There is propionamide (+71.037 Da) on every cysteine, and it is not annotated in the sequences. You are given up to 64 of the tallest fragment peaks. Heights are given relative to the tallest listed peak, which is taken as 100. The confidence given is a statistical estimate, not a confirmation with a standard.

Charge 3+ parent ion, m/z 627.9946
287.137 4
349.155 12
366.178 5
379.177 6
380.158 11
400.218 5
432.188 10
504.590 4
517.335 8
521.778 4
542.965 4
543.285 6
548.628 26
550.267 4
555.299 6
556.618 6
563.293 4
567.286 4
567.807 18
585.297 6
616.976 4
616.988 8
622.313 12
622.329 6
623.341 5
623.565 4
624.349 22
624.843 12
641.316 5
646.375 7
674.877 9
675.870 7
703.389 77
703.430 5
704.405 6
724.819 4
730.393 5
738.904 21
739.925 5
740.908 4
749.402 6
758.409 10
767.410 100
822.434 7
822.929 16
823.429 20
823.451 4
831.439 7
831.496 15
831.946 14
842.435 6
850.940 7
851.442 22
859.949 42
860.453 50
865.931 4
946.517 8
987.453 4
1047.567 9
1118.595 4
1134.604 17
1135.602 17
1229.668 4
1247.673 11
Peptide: YGQGAGTLSTDKGESLGIK (confidence 99%)
Modifications: none; Precursor error: +7.4 ppm; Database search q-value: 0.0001; Taxon: Homo sapiens; Observed mass: 1880.962 Da; Cleavage: one end was not made by the enzyme
Fragment annotation:
517.335,y5
646.375,y6
703.389,y7
831.496,y8
946.517,y9
1047.567,y10
1134.604,y11
567.807,y11++
1247.673,y12
624.349,y12++
674.877,y13++
738.904,y15++
767.410,y16++
831.439,y17++
859.949,y18++
349.155,b3
1229.668,y12-H2O
730.393,y15-NH3++
758.409,y16-H2O++
822.434,y17-H2O++
822.929,y17-NH3++
850.940,y18-H2O++
851.442,y18-NH3++
622.313,precursor-NH3+++
287.137,internal GAGT
823.429,y17-NH3++ isotope
831.946,y17++ isotope
860.453,y18++ isotope
1135.602,y11 isotope

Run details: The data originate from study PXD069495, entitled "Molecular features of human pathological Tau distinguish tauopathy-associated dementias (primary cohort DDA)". Sample: Homo sapiens. Sample details: material: cerebral cortex; clinical group: Alzheimer disease; extract: sarkosyl-insoluble fraction. Digestion protease: trypsin. The mass spectrometer used for acquisition was timsTOF Pro.